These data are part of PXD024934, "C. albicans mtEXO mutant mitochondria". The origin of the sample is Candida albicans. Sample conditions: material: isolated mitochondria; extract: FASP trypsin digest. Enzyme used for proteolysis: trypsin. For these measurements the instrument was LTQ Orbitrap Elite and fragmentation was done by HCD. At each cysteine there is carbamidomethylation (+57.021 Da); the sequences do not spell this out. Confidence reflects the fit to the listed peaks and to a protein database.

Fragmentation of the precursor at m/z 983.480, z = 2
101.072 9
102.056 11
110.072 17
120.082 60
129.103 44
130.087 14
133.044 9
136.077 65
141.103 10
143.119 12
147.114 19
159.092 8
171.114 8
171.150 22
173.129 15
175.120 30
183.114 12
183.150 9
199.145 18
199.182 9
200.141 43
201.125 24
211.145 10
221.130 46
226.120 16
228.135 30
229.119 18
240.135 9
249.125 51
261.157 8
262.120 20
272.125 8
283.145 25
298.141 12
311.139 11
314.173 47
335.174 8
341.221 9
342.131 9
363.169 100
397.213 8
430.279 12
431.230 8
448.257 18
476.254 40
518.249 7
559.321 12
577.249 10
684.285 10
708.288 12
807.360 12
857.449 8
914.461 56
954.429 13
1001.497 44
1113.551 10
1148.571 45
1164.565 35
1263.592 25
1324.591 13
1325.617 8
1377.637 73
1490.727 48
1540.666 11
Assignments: 102.056 is imm E, 120.082 is imm F, 175.120 is y1, 200.141 is int(NI-CO), 221.130 is a2, 228.135 is int(NI), 249.125 is b2, 262.120 is int(FN), 272.125 is int(EAA), 335.174 is a3, 341.221 is int(NII), 363.169 is b3, 430.279 is y4, 448.257 is a4, 476.254 is b4, 559.321 is y5, 914.461 is y8, 1001.497 is y9, 1148.571 is y10, 1263.592 is y11, 1377.637 is y12, 1490.727 is y13
Proposed peptides:
- TFNIINDFSPEEEAAIR - 0.90
Modifications: none
Calculated mass: 1964.9480 Da
Intensity explained: 55%
Bonds covered: 11 of 16
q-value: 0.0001
Species: Candida albicans